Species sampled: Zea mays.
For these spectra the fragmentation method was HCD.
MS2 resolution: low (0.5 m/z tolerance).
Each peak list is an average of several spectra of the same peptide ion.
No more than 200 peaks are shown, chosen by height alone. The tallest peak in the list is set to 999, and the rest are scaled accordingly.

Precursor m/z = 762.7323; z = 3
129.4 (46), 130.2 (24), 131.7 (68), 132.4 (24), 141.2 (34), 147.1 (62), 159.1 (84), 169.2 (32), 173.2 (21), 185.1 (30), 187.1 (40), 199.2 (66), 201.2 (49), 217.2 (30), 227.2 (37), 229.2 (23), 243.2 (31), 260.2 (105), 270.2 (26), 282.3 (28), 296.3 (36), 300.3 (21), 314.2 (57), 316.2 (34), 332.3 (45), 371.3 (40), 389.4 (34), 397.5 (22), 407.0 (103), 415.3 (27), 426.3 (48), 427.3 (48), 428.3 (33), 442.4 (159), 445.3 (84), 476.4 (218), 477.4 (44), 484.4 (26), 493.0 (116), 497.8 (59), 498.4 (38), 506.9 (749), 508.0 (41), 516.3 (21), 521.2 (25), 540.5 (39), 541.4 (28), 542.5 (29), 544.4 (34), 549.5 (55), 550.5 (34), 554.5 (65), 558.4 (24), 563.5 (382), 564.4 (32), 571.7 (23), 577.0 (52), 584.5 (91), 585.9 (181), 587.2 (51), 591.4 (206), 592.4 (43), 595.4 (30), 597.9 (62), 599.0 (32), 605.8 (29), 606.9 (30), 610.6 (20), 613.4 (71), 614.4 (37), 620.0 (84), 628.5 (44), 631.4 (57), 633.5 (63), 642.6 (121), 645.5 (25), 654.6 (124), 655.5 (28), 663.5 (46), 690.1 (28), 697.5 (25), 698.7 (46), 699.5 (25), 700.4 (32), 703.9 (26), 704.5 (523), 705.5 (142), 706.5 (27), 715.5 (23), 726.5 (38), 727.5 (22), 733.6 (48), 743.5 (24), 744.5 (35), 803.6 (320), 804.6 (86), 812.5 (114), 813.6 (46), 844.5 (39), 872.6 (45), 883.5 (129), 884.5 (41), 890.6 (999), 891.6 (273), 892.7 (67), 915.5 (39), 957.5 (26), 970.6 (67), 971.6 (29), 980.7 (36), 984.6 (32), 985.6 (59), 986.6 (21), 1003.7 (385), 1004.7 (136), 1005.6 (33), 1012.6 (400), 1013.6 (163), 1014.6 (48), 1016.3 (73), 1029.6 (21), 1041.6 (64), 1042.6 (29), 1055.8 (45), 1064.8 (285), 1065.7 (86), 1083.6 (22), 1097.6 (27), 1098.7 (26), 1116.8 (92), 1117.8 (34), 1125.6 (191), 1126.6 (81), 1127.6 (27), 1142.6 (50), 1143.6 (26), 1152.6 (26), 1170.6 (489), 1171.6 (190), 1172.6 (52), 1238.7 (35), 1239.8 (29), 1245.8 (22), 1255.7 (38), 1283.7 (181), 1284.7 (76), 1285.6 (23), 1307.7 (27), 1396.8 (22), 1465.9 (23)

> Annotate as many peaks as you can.
147.1 is y1 | 159.1 is b2 | 260.2 is y2 | 389.4 is y3 | 476.4 is y4 | 477.4 is y4 13C | 584.5 is b6 | 585.9 is b12++ | 591.4 is y5 | 592.4 is y5 13C | 642.6 is b13++ | 704.5 is y6 | 705.5 is y6 13C | 803.6 is y7 | 804.6 is y7 13C | 872.6 is y8-H2O | 890.6 is y8 | 891.6 is y8 13C | 970.6 is b10 | 985.6 is y9-H2O | 986.6 is y9-H2O 13C | 1003.7 is y9 | 1004.7 is y9 13C | 1041.6 is b11 | 1042.6 is b11 13C | 1064.8 is y20++ | 1116.8 is y10 | 1117.8 is y10 13C | 1170.6 is b12 | 1171.6 is b12 13C | 1245.8 is y11 | 1283.7 is b13 | 1284.7 is b13 13C | 1396.8 is b14

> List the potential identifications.
1. SAPATRPSSDAELLSVIDSEIK: very high

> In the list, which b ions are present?
b2, b6, b10, b11, b12, b13 and b14.